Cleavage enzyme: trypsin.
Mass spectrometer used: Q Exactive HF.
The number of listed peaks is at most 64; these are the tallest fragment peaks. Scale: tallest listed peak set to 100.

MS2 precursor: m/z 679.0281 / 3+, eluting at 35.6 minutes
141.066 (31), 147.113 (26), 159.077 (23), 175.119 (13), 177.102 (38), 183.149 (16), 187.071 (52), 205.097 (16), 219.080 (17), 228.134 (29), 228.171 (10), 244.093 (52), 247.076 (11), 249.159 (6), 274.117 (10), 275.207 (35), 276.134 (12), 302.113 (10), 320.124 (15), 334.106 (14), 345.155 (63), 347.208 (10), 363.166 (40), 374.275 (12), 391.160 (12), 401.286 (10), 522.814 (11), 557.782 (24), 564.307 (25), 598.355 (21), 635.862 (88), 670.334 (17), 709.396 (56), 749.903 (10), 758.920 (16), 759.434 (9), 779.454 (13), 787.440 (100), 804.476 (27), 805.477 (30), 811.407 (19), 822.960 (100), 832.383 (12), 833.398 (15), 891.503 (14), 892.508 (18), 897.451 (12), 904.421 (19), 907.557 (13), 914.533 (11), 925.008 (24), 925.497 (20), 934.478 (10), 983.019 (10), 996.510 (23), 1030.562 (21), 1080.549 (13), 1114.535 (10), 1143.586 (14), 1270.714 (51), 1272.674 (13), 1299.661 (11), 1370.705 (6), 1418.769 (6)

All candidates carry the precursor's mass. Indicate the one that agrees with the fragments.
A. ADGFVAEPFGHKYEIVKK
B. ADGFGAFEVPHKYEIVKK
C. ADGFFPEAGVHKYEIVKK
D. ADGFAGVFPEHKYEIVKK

Option D, ADGFAGVFPEHKYEIVKK. Matching b and y ions: 11 for A, 12 for B, 11 for C and 16 for D.

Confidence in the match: 99%
Peak labels:
m/z 787.440: y13++
m/z 822.960: y14++
m/z 635.862: y10++
m/z 709.396: y11++
m/z 187.071: b2
m/z 244.093: b3
m/z 1270.714: y10
m/z 363.166: a4
m/z 177.102: internal GF-CO
m/z 275.207: y2
m/z 228.134: internal AGV
m/z 147.113: y1
m/z 925.008: y16++
m/z 159.077: a2
m/z 205.097: internal GF
m/z 758.920: y12++
m/z 320.124: internal DGF
m/z 907.557: y7
m/z 779.454: y6
m/z 276.134: internal GFA
m/z 391.160: b4
m/z 374.275: y3
m/z 522.814: y8++
m/z 228.171: internal VK